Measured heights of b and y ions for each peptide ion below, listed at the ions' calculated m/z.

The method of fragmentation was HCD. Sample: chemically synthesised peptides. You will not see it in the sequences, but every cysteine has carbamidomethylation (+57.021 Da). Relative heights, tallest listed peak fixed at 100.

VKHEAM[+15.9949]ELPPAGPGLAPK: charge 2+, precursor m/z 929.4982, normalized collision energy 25
244.166 30 y_2
315.203 12 y_3
365.230 6 b_3
494.272 9 b_4
565.309 7 b_5
582.361 7 y_6
639.382 10 y_7
772.401 6 b_15 2+
807.472 11 y_9
807.919 47 b_16 2+
815.917 68 y_16 2+
841.387 11 b_7
904.525 100 y_10
954.471 93 b_8
1017.609 14 y_11
1051.524 4 b_9
1146.652 10 y_12
1219.614 6 b_11
1276.635 6 b_12
1293.687 4 y_13
1364.724 9 y_14
1493.767 11 y_15
1543.794 9 b_15
1614.831 15 b_16

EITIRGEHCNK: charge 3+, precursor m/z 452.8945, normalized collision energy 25
147.113 2 y_1
243.134 4 b_2
261.156 2 y_2
279.626 5 y_4 2+
421.186 6 y_3
450.709 14 y_7 2+
507.251 13 y_8 2+
548.764 6 b_9 2+
557.775 100 y_9 2+
605.785 11 b_10 2+
614.317 6 y_10 2+

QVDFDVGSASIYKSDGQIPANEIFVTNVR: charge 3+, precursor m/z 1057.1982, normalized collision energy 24
175.119 3 y_1
228.134 10 b_2
343.161 6 b_3
388.230 2 y_3
489.278 8 y_4
490.230 3 b_4
588.346 7 y_5
605.257 8 b_5
630.341 46 y_11 2+
686.883 6 y_12 2+
704.325 8 b_6
735.415 17 y_6
761.346 2 b_7
835.389 2 b_16 2+
848.378 2 b_8
848.499 10 y_7
899.418 7 b_17 2+
919.416 3 b_9
944.500 4 y_17 2+
955.960 11 b_18 2+
977.541 5 y_8
1006.448 2 b_10
1026.031 7 y_18 2+
1082.573 2 y_19 2+
1091.584 7 y_9
1119.532 2 b_11
1126.089 7 y_20 2+
1161.608 4 y_21 2+
1162.621 8 y_10
1205.124 6 y_22 2+
1233.635 27 y_23 2+
1259.674 100 y_11
1282.595 1 b_12
1283.169 7 y_24 2+
1340.682 8 y_25 2+
1341.158 11 b_25 2+
1372.758 6 y_12
1414.217 5 y_26 2+
1471.730 14 y_27 2+
1557.838 4 y_14
1759.897 2 y_16
1910.913 4 b_18

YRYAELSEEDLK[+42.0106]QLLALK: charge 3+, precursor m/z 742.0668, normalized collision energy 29
147.113 69 y_1
260.197 46 y_2
331.234 100 y_3
444.318 27 y_4
557.402 26 y_5
683.315 33 b_5
685.461 54 y_6
770.370 33 b_12 2+
796.399 48 b_6
834.399 36 b_13 2+
855.566 58 y_7
883.431 29 b_7
890.941 25 b_14 2+
968.650 12 y_8
1012.473 29 b_8
1083.677 12 y_9
1141.516 12 b_9
1256.543 43 b_10
1369.627 13 b_11

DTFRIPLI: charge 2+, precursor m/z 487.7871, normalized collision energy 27
132.102 45 y_1
217.082 10 b_2
245.186 3 y_2
260.629 3 b_4 2+
317.171 11 b_5 2+
342.239 23 y_3
365.698 54 b_6 2+
422.240 5 b_7 2+
455.323 4 y_4
520.251 31 b_4
611.424 8 y_5
633.336 85 b_5
730.388 2 b_6
758.492 45 y_6
843.472 100 b_7

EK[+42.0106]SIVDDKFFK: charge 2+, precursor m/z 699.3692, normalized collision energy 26
147.113 14 y_1
294.181 10 y_2
300.155 37 b_2
387.187 17 b_3
441.250 12 y_3
500.271 7 b_4
549.795 13 y_9 2+
569.345 16 y_4
599.340 2 b_5
634.848 21 y_10 2+
684.372 16 y_5
799.398 43 y_6
898.467 71 y_7
1011.551 24 y_8
1098.583 100 y_9
1104.557 2 b_9
1251.626 8 b_10

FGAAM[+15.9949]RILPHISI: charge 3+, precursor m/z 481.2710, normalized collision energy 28
110.071 4 imm H
132.102 6 y_1
205.097 39 b_2
219.134 31 y_2
276.134 6 b_3
325.658 2 b_6 2+
332.218 6 y_3
382.200 3 b_7 2+
438.742 6 b_8 2+
469.277 4 y_4
487.268 8 b_9 2+
548.321 5 y_9 2+
555.797 39 b_10 2+
566.330 25 y_5
583.839 14 y_10 2+
612.340 5 b_11 2+
619.358 35 y_11 2+
647.869 100 y_12 2+
655.856 3 b_12 2+
679.414 2 y_6
763.392 1 b_7
876.476 6 b_8

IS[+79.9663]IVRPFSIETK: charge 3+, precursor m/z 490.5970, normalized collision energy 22
147.113 5 y_1
248.160 46 y_2
281.090 15 b_2
325.175 7 b_5 2+
377.203 2 y_3
411.224 5 y_7 2+
489.274 14 y_8 2+
493.242 2 b_4
538.809 39 y_9 2+
547.294 2 b_9 2+
577.319 3 y_5
595.351 64 y_10 2+
611.815 16 b_10 2+
649.343 2 b_5
678.850 100 y_11 2+
821.440 6 y_7